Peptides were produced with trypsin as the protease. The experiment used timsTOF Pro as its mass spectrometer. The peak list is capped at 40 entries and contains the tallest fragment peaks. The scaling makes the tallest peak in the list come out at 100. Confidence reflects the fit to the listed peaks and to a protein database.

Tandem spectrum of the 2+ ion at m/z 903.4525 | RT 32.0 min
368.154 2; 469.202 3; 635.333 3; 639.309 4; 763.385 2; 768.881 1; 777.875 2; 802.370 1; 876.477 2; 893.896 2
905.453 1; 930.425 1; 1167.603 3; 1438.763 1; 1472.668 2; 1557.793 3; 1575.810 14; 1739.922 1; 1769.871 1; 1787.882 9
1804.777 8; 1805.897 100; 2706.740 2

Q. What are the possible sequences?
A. TEHTGLYQLQTNSVSK
Confidence: confident
Next best: -

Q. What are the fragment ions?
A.
368.154,b3+
469.202,b4+
635.333,y6+
639.309,b6+
763.385,y7+
777.875,b14-H2O++
802.370,b7+
876.477,y8+
930.425,b8+
1167.603,y10+
1438.763,y13+
1557.793,y14-H2O+
1575.810,y14+
1805.897,parent+

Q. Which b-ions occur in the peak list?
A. b3, b4, b6, b7 and b8.